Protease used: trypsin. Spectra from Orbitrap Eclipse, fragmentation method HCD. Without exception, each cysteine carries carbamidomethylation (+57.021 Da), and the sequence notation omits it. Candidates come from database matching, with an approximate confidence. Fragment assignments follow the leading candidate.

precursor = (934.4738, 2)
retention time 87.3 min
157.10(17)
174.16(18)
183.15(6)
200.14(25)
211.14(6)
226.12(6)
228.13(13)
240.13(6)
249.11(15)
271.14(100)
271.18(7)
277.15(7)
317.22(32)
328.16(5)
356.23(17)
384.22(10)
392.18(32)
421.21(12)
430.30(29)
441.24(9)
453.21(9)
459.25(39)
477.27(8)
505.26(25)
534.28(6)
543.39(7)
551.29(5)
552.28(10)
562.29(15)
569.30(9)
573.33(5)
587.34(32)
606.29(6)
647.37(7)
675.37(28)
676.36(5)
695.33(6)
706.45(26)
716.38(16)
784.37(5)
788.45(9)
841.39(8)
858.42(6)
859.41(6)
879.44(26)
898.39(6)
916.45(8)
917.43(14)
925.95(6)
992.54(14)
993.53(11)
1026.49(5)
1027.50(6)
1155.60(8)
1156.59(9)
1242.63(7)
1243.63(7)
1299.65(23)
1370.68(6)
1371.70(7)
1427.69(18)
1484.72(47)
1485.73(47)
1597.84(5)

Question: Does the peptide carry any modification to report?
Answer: No.

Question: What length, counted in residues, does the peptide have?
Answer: Its length is 18 residues.

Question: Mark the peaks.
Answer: 157.10 is b2, 183.15 is int. PL-28, 200.14 is int. NI-28, 211.14 is int. PL, 228.13 is int. NI, 249.11 is y2, 271.14 is b3, 277.15 is int. YI, 356.23 is a4, 384.22 is b4, 421.21 is int. YEK, 441.24 is b5, 459.25 is y4, 551.29 is b7-18, 552.28 is b7-17, 569.30 is b7, 587.34 is y5, 716.38 is y6, 858.42 is b10-18, 879.44 is y7, 925.95 is precursor-17^2+, 992.54 is y8, 1155.60 is y9, 1156.59 is y9 iso1, 1242.63 is y10, 1243.63 is y10 iso1, 1299.65 is y11, 1370.68 is y12, 1427.69 is y13, 1484.72 is y14, 1485.73 is y14 iso1

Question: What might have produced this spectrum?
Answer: GVNIGGAGSYIYEKPLTE
Certainty: 0.99
Lower-ranked matches: n/a

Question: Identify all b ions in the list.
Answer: b2, b3, b4, b5 and b7.